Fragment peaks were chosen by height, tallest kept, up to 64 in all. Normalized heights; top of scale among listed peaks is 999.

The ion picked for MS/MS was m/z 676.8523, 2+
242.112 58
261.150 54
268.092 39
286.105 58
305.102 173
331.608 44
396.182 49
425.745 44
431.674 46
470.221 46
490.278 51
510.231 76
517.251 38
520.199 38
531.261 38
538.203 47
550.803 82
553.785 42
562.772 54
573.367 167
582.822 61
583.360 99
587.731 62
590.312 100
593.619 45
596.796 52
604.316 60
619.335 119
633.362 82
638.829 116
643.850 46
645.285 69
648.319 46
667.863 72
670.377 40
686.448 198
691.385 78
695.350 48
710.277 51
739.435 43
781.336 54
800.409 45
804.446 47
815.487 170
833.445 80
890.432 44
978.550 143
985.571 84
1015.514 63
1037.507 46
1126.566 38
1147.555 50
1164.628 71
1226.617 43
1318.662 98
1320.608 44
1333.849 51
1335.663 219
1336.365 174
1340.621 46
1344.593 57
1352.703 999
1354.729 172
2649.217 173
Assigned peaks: 261.150 y2 +NK, 573.367 y5 +KIA, 686.448 y6 +L, 815.487 y7 +E, 978.550 y8 +Y, 1164.628 y10 +DA, 582.822 y10^2, 538.203 b5, 286.105 b3-H2O, 520.199 b5-H2O, 890.432 b8-H2O
Best match: STDAYELKIANK, probability 90%
Modified residues: none; Elemental formula: C59H97N15O21; Calculated mass: 1351.6983 Da; Mass error: -6.1 ppm; Explained intensity: 18%; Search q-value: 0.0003; Order taken from the database: S1-T2, D3-A4, K8-A10, N11-K12

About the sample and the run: Sample organism: Homo sapiens. Recorded for this sample: material: esophageal biopsy. Proteolysis was carried out with trypsin. What were the spectra measured on? timsTOF Pro 2.